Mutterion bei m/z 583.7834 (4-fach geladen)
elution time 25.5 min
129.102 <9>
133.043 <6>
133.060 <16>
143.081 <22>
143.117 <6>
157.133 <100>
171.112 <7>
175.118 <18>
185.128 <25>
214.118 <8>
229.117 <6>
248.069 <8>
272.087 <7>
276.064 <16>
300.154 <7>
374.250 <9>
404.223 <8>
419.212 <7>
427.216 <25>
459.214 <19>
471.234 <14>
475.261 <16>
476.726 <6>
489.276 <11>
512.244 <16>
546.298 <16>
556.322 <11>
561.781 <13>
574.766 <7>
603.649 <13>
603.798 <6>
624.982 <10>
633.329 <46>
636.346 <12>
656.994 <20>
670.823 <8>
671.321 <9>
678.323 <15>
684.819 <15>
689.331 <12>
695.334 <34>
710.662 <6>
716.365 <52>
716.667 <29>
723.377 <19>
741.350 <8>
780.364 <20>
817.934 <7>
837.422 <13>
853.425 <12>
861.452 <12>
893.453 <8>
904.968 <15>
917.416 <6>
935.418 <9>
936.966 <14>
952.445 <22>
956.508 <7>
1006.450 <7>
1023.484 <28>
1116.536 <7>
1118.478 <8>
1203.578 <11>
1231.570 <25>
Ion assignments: 175.12 = y1 | 404.22 = y4 | 475.26 = y5 | 546.30 = y6 | 633.33 = y7 | 780.36 = y8 | 917.42 = y9 | 459.21 = y9 2+ | 893.45 = y17 2+ | 936.97 = y18 2+ | 624.98 = y18 3+ | 678.32 = y19 3+ | 716.67 = y20 3+ | 185.13 = b2 | 300.15 = b3 | 716.37 = y8-CH4SO | 853.43 = y9-CH4SO | 427.22 = y9-CH4SO 2+ | 861.45 = y17-CH4SO 2+ | 904.97 = y18-CH4SO 2+ | 157.13 = a2 | 214.12 = AAA internal | 133.04 = imm. C(cam)
Assignment: ALDC[+57.0215]SSSIRQPSLHM[+15.9949]SAAAASR
Match confidence: high
Other contenders: none
Modified residues: carbamidomethylation on C4 and oxidation on M15
Chemical formula: C93H158N32O34S2
Explained intensity: 49%
Bonds covered: 11 of 21
Protein match: Metastasis-associated protein MTA2 (MTA2, O94776)
Taxon: Homo sapiens
Measured neutral mass: 2331.104 Da
Residues whose order the peaks leave open: A1-L2, S6-L13, A19-S21

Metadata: The origin of the sample is Homo sapiens. The protease here was trypsin. Peptides were fragmented with HCD.